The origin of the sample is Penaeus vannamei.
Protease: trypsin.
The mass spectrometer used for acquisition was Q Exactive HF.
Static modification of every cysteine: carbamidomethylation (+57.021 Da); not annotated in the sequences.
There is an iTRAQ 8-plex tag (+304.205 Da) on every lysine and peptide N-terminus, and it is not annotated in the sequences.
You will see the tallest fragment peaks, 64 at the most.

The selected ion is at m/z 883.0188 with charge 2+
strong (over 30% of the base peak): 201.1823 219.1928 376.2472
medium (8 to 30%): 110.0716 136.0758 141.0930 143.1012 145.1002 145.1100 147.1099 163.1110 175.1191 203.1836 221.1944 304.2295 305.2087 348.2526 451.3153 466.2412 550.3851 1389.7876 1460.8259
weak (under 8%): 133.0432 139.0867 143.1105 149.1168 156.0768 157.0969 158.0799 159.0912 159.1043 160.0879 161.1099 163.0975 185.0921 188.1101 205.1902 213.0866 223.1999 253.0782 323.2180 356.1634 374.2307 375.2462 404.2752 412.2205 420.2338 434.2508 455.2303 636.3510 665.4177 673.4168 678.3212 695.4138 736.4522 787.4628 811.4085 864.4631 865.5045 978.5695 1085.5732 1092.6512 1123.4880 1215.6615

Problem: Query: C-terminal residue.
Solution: Valine, V.

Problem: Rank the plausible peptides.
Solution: APTVNIEADKV (almost certain, 99%)

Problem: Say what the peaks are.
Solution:
348.2526  a1
376.2472  b1
412.2205  int(PTVN)
550.3851  y2
665.4177  y3
673.4168  b4
736.4522  y4
787.4628  b5
865.5045  y5
978.5695  y6
1215.6615  b9
1389.7876  y10

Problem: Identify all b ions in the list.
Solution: b1, b4, b5 and b9.

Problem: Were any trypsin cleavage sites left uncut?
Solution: Yes: after K10 (1 in all).

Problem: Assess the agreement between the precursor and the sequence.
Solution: The mass error is -0.7 ppm, as the calculated m/z is 883.0194.